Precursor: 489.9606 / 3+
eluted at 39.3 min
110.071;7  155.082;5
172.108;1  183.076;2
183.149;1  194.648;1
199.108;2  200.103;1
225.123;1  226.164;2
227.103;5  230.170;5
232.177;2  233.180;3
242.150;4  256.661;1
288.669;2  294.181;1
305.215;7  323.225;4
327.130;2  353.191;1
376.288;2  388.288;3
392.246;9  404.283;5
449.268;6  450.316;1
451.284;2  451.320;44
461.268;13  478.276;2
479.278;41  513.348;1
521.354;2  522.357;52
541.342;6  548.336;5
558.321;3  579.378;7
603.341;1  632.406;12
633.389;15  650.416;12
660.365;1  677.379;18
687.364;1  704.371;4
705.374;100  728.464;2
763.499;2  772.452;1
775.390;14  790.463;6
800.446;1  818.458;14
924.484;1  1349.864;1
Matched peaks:
451.320 y1
226.164 y1++
522.357 y2
650.416 y3
763.499 y4
392.246 b1
479.278 b2
705.374 b4
818.458 b5
632.406 y3-H2O
633.389 y3-NH3
461.268 b2-H2O
558.321 b3-H2O
687.364 b4-H2O
800.446 b5-H2O
451.284 a2
548.336 a3
677.379 a4
790.463 a5
172.108 int. QA-CO
199.108 int. PE-CO
200.103 int. QA
227.103 int. PE
242.150 int. LQ
305.215 whole tag
Putative peptide: [+304.2071]-SSPELQAK[+304.2071] [99%]
Modifications: a TMTpro tag on the N-terminus and a TMTpro tag on K8 | Formula: C52[13C]14H112N12[15N]4O20 | Monoisotopic mass: 1466.8590 Da | Precursor mass error: +0.7 ppm | Explained intensity: 79% | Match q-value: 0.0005 | Source protein: Phosphoribosylformylglycinamidine synthase (Pfas, D4AB17) | Protein positions: 1240-1247 | Taxon: Rattus norvegicus

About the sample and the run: The sample under study is from Rattus norvegicus. The sample: material: hippocampus; time: aged (70 weeks old at start); tmt mix: ethanol gavage and water gavage rats; fraction: 1. Proteolysis: trypsin. The data come from Q Exactive HF.